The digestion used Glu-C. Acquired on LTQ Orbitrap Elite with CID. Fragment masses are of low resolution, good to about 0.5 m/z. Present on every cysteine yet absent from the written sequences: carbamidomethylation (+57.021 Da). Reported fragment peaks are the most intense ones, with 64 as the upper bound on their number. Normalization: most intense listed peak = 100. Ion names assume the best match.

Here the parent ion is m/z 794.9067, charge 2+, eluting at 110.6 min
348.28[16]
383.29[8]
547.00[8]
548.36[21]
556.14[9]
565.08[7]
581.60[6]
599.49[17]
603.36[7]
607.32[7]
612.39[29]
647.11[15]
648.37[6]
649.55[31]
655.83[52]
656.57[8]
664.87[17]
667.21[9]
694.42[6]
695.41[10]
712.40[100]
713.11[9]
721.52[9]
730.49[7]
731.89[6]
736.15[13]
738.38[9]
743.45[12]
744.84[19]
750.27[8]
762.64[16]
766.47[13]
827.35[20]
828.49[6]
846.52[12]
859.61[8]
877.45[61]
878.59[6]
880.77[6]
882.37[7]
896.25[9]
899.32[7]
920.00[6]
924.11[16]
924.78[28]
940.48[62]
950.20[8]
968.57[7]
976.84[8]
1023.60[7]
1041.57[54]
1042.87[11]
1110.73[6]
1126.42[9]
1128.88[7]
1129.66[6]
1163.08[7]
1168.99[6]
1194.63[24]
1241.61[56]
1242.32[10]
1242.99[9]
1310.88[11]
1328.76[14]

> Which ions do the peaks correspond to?
ion	m/z
y3	348.28
y5	548.36
y6	649.55
b13++ or y13-H2O++	664.87
b7-H2O	694.42
b7-NH3	695.41
b7	712.40
b14++	721.52
y14++	738.38
y7	762.64
b8	827.35
b8 isotope	828.49
y8-H2O	859.61
y8	877.45
y8 isotope	878.59
b9	940.48
b10-H2O	1023.60
b10	1041.57
b11-H2O	1110.73
b12	1241.61
b13	1328.76

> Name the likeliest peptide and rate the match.
(+42.01)-AEGNKAVDLTSLSLE
How sure: 99%